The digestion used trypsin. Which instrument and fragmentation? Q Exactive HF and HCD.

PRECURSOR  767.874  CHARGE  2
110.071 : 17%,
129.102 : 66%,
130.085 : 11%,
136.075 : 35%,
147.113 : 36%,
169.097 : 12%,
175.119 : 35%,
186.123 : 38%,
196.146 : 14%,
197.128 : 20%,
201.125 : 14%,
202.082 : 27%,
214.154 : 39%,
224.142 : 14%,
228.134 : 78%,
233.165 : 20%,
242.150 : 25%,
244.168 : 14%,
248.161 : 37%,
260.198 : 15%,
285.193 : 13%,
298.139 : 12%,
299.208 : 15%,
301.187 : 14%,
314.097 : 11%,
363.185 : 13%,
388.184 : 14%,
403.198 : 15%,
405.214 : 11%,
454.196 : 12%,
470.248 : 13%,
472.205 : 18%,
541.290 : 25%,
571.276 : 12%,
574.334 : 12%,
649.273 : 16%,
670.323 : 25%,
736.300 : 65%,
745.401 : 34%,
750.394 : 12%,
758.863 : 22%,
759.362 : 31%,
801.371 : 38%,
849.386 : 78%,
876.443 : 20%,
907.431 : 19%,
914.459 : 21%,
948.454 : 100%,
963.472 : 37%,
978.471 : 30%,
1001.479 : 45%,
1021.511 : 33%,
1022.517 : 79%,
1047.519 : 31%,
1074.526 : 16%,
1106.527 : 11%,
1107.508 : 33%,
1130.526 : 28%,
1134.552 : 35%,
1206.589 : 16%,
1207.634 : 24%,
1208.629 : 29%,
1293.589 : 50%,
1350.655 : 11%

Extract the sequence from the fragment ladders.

Since the precursor at m/z 767.874 has charge 2+, its neutral mass is 1533.733 Da.

The y series is read from the C-terminus and starts from water plus a proton (19.018):
y1 175.119: +156.101 = R
y ion 470.248: +295.129 = residues left unassigned
y ion 541.290: +71.042 = A
y ion 670.323: +129.033 = E
y ion 801.371: +131.048 = M
y ion 914.459: +113.088 = L/I
y ion 1001.479: +87.020 = S
y ion 1130.526: +129.047 = E
y ion 1293.589: +163.063 = Y
Gap between the last y ion and the whole peptide (MH+): 241.15 = a gap that fits L/I + Q (order open)

b series read N-terminus first; origin at a proton (1.007):
b2 242.150: +241.143 = a gap that fits L/I + Q (order open)
b3 405.214: +163.064 = Y

These singly charged ions give only part of the sequence: <241.143>YESLMEA<295.129>R. L stands for leucine or isoleucine, which have the same mass.

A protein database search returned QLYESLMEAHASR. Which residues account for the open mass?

The gap of 241.143 is QL, calculated 241.143.
The gap of 295.129 is HAS, calculated 295.128.
Total: 1533.725 Da calculated, 1533.733 Da from the precursor.

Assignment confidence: very high, 99%
What each peak is:
- 175.119: y1+
- 470.248: y4+
- 541.290: y5+
- 670.323: y6+
- 801.371: y7+
- 914.459: y8+
- 1001.479: y9+
- 1130.526: y10+
- 1293.589: y11+
- 242.150: b2+
- 405.214: b3+
- 224.142: b2-H2O+
- 388.184: b3-NH3+
- 214.154: a2+
- 758.863: p-H2O++
- 759.362: p-NH3++
- 110.071: immonium H
- 136.075: immonium Y
Likely co-fragmented peptide: SNEDQSMGNWQIK, charge 2, m/z 768.84; its peaks: y1+ 147.113, b2+ 202.082, y2+ 260.198, y4+ 574.334, y6+ 745.401, y7+ 876.443, y8+ 963.472